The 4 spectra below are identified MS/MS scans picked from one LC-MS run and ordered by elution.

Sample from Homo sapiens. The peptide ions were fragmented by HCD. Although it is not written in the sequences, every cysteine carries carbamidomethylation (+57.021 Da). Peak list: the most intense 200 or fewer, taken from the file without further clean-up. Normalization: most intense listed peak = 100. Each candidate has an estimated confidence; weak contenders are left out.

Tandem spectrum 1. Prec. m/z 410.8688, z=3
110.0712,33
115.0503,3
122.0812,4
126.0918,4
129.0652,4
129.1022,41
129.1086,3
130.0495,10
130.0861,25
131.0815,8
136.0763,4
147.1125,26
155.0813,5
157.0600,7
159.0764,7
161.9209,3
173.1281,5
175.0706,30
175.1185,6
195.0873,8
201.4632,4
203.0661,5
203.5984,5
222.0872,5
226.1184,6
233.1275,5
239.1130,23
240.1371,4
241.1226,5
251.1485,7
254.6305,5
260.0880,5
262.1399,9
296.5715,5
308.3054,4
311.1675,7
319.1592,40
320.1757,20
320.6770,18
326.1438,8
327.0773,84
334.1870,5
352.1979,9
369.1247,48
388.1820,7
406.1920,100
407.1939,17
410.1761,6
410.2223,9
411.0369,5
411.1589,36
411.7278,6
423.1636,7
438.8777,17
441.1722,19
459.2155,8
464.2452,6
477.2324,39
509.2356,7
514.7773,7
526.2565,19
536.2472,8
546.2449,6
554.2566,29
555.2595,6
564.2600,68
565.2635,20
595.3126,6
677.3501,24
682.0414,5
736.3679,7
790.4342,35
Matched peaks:
ion	m/z
y1	147.11
y2	262.14
y3	319.16
y4	406.19
y4++	203.60
y5	477.23
y6	564.26
y7	677.35
y8	790.43
y9++	464.25
y10++	514.78
b2	203.07
b4	441.17
b5	554.26
y1-H2O	129.10
y1-NH3	130.09
y4-H2O	388.18
y4-NH3++	195.09
y5-H2O	459.22
y6-H2O	546.24
b4-H2O	423.16
b5-H2O	536.25
b7-H2O	736.37
a2	175.07
internal-SA-CO	131.08
internal-SA	159.08
internal-TH	239.11
internal-HL	251.15
internal-SGD	260.09
internal-STH	326.14
internal-THL-H2O	334.19
internal-THL	352.20
imm(H)	110.07
y4 M+1	407.19
b5 M+1	555.26
y6 M+1	565.26
Proposed peptide: DSTHLLSASGDK
Est. probability: 99%
Could also be: none
Theoretical neutral mass: 1229.5888 Da | Matched intensity: 64%

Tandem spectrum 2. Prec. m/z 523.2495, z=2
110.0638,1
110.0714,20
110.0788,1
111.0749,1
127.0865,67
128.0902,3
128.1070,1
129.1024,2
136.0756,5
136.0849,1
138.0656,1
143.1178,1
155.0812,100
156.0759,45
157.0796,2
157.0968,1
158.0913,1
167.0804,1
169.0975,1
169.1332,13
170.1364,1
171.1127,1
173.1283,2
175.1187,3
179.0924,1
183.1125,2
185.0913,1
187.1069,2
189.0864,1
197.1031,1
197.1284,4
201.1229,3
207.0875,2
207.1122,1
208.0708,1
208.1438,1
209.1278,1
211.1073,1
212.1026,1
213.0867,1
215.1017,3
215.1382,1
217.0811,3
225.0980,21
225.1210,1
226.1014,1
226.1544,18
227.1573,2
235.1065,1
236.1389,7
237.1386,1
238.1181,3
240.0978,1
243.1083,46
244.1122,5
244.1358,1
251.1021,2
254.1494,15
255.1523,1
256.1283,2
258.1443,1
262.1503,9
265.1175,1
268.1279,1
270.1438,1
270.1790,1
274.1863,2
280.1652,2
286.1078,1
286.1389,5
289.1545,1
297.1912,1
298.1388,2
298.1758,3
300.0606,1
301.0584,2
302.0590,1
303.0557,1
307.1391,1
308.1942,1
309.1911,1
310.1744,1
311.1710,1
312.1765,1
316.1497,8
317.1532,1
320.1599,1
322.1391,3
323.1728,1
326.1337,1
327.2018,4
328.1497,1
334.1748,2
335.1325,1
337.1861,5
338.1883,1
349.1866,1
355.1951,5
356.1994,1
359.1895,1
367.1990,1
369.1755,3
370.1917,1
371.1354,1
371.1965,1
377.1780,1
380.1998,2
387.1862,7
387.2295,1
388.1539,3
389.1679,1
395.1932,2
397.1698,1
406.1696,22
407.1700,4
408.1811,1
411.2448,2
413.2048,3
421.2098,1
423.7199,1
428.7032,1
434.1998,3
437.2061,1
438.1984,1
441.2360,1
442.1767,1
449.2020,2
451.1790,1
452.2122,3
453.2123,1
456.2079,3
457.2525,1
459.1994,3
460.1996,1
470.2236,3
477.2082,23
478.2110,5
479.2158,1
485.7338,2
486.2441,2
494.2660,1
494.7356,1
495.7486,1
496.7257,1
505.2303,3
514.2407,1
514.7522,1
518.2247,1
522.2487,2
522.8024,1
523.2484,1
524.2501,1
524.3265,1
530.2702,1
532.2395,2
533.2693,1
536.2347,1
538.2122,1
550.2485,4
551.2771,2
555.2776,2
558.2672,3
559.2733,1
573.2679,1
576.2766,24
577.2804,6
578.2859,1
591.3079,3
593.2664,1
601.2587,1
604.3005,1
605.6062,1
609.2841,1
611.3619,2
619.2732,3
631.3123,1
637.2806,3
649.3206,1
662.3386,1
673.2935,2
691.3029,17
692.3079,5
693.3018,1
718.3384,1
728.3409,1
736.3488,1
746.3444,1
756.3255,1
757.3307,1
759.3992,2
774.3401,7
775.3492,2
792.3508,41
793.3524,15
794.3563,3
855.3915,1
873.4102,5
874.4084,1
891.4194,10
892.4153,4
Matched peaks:
ion	m/z
y1	156.08
y2	243.11
y3	406.17
y4	477.21
y5	576.28
y6	691.30
y7	792.35
y8	891.42
y9++	494.74
b2	155.08
b3	254.15
b4	355.20
b5	470.22
y1-H2O	138.07
y2-H2O	225.10
y4-H2O	459.20
y5-H2O	558.27
y6-H2O	673.29
y7-H2O	774.34
y8-H2O	873.41
y8-H2O++	437.21
y9-H2O++	485.73
b3-H2O	236.14
b4-H2O	337.19
b5-H2O	452.21
b6-H2O	551.28
a2	127.09
a3	226.15
a4	327.20
prec-H2O++	514.24
prec++	523.25
internal-VA-CO	143.12
internal-PV-CO	169.13
internal-VA	171.11
internal-VT-CO	173.13
internal-VT-H2O	183.11
internal-DV-CO	187.11
internal-TD-CO	189.09
internal-PV	197.13
internal-VT	201.12
internal-AY-CO	207.11
internal-DV	215.10
internal-TD	217.08
internal-AY	235.11
internal-YS	251.10
internal-PVT-H2O	280.17
internal-DVA	286.14
internal-VTD-H2O	298.14
internal-PVT	298.18
internal-VTD	316.15
internal-AYS	322.14
internal-VAY	334.17
internal-TDVA	387.19
internal-PVTD	413.20
internal-VAYS	421.21
internal-DVAY	449.20
imm(H)	110.07
imm(Y)	136.08
imm(H) M+1	111.07
a2 M+1	128.09
y1 M+1	157.08
internal-PV-CO M+1	170.14
y2-H2O M+1	226.10
a3 M+1	227.16
y2 M+1	244.11
b3 M+1	255.15
internal-VTD M+1	317.15
b4-H2O M+1	338.19
b4 M+1	356.20
y3 M+1	407.17
b5-H2O M+1	453.21
y4-H2O M+1	460.20
y4 M+1	478.21
y4 M+2	479.22
y5-H2O M+1	559.27
y5 M+1	577.28
y5 M+2	578.29
y6 M+1	692.31
y7-H2O M+1	775.35
y7 M+1	793.35
y7 M+2	794.36
y8-H2O M+1	874.41
y8 M+1	892.42
Proposed peptide: GPVTDVAYSH
Est. probability: 99%
Could also be: none
Theoretical neutral mass: 1044.4876 Da | Matched intensity: 84%

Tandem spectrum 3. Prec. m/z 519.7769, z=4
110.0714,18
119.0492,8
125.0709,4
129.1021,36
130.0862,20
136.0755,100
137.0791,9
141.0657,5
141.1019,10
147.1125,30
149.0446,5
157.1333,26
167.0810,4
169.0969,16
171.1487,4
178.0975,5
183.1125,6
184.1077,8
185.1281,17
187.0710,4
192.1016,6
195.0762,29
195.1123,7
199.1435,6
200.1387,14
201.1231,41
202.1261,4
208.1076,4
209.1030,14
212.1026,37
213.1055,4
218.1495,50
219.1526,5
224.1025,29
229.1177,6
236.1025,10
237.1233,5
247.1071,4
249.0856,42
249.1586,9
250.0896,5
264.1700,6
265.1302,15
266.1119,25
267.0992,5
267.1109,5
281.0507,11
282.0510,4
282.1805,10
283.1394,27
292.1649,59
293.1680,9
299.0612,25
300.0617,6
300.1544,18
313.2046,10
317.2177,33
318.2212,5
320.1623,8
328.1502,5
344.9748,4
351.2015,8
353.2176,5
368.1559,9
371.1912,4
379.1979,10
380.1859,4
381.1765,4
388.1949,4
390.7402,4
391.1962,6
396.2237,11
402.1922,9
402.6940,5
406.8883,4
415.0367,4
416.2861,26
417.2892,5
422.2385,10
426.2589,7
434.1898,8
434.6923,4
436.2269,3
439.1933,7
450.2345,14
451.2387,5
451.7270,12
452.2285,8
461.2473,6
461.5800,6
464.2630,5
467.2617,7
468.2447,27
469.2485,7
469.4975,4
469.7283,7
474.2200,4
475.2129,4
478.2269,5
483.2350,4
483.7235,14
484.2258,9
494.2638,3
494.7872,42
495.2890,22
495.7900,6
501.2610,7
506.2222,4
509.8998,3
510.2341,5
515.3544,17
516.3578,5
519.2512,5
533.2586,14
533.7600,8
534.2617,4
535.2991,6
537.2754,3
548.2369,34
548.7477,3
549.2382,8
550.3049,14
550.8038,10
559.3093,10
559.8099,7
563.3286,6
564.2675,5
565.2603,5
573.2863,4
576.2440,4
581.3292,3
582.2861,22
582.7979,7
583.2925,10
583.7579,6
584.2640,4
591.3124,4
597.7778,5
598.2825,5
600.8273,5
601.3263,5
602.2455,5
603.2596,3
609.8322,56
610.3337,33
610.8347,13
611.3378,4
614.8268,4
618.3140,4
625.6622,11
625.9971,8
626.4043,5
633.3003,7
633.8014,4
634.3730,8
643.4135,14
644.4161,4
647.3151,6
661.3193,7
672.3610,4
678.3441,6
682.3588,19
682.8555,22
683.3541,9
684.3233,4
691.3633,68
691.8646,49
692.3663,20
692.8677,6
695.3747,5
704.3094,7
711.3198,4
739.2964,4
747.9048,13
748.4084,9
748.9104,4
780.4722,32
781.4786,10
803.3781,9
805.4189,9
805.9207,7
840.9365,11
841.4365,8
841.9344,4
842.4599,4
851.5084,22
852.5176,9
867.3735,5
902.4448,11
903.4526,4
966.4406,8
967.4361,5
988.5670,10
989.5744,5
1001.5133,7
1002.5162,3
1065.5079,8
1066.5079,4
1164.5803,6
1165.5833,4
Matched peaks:
ion	m/z
y1	147.11
y2	218.15
y3	317.22
y4	416.29
y5	515.35
y6	643.41
y7	780.47
y7++	390.74
y8	851.51
y8++	426.26
y9	988.57
y9++	494.79
y10++	559.31
y11++	609.83
y11+++	406.89
y12++	691.36
y12+++	461.25
y13++	747.90
y14++	805.42
y15++	840.94
b2	212.10
b3	283.14
b4	396.22
b5	467.26
b6	582.29
b7	695.37
y1-H2O	129.10
y1-NH3	130.09
y2-H2O	200.14
y2-NH3	201.12
y10-H2O++	550.30
y11-H2O++	600.83
y12-H2O++	682.36
y12-NH3++	682.86
b2-NH3	195.08
b3-H2O	265.13
b3-NH3	266.11
b4-NH3	379.20
b5-NH3	450.23
b6-NH3	565.26
b7-NH3	678.34
a2	184.11
internal-PA-CO	141.10
internal-AL-CO	157.13
internal-PA	169.10
internal-VV-CO	171.15
internal-AL	185.13
internal-AD	187.07
internal-VV	199.14
internal-HA	209.10
internal-DI	229.12
internal-EH	267.11
internal-PAL	282.18
internal-LAD	300.15
internal-PALA	353.22
internal-TEH	368.16
internal-ALAD	371.19
internal-AHQV	436.23
internal-TEHA	439.19
internal-HQVV	464.26
internal-PALAD	468.24
internal-HAHQ	474.22
internal-PALADI	581.33
imm(H)	110.07
imm(Y)	136.08
imm(Y) M+1	137.08
y2-NH3 M+1	202.13
b2 M+1	213.11
y2 M+1	219.15
y3 M+1	318.22
y4 M+1	417.29
b5-NH3 M+1	451.24
y12+++ M+1	461.58
internal-PALAD M+1	469.25
y9++ M+1	495.29
y9++ M+2	495.79
y5 M+1	516.36
y10-H2O++ M+1	550.80
y10++ M+1	559.81
b6 M+1	583.29
y11-H2O++ M+1	601.33
y11++ M+1	610.33
y11++ M+2	610.83
y11++ M+3	611.34
y6 M+1	644.42
y12-NH3++ M+1	683.35
y12++ M+1	691.86
y12++ M+2	692.37
y12++ M+3	692.87
y13++ M+1	748.41
y13++ M+2	748.91
y7 M+1	781.48
y14++ M+1	805.92
y15++ M+1	841.44
y15++ M+2	841.93
y8 M+1	852.52
y9 M+1	989.57
Proposed peptide: NPALADIYTEHAHQVVVAK
Est. probability: 99%
Could also be: none
Theoretical neutral mass: 2075.0800 Da | Matched intensity: 66%

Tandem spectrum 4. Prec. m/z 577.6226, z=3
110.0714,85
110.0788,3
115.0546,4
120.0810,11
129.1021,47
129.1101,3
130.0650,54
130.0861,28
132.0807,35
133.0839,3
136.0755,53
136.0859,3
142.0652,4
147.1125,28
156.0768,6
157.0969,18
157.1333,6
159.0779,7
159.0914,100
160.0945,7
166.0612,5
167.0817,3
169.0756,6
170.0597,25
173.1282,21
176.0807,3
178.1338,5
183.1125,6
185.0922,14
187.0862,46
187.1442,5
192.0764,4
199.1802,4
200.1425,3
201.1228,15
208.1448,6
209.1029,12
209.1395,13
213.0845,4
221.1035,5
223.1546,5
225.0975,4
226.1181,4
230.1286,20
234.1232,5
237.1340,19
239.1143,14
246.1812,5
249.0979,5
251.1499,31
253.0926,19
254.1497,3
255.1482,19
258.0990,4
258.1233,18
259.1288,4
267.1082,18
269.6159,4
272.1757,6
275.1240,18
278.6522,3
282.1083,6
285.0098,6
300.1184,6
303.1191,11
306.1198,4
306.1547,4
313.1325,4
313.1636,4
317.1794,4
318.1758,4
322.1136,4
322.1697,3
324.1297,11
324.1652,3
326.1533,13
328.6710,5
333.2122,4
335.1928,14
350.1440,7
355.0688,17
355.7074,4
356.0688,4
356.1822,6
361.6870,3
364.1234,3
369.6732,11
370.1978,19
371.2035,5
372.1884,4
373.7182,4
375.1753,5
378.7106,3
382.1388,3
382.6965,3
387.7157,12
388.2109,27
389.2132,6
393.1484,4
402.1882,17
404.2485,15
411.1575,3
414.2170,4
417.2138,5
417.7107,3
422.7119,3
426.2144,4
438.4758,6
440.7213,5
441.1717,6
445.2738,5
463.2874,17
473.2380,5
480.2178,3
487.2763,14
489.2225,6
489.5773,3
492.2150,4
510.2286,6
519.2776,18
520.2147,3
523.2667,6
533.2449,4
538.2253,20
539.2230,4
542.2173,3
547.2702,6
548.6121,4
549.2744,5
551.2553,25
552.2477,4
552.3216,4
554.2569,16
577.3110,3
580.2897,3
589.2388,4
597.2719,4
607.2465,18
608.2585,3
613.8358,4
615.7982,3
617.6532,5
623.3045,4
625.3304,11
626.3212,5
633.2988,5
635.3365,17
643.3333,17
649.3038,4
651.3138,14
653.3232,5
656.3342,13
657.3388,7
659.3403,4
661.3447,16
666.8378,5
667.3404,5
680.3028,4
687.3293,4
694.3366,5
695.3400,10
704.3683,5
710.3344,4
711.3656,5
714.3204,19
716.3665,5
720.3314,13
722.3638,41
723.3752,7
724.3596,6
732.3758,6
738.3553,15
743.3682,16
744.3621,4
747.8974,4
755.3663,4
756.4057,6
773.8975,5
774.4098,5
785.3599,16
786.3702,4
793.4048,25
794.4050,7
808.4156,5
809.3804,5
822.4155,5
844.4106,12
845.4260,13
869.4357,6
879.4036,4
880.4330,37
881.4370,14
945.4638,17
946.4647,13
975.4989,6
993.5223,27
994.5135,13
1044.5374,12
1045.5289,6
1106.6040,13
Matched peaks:
ion	m/z
y1	147.11
y3	335.19
y4	463.29
y6	635.34
y6++	318.18
y7	722.36
y7++	361.69
y8	793.40
y9	880.43
y9++	440.72
y10	993.52
y11	1106.60
y16++	822.42
y16+++	548.61
b2	185.09
b3	300.12
b6++	313.13
b7++	369.67
b8++	426.21
y1-H2O	129.10
y1-NH3	130.09
y3-H2O	317.18
y4-H2O	445.27
b2-H2O	167.08
b3-H2O	282.11
b6-H2O	607.25
b7-H2O	720.33
b8-H2O++	417.21
a2	157.10
internal-DSTH	441.17
internal-PDSTH	538.23
internal-PDSTHL	651.31
imm(H)	110.07
y8 M+1	794.41
y9 M+1	881.44
Proposed peptide: SPDSTHLLSASGDKTSK
Est. probability: 99%
Could also be: none
Theoretical neutral mass: 1729.8483 Da | Matched intensity: 27%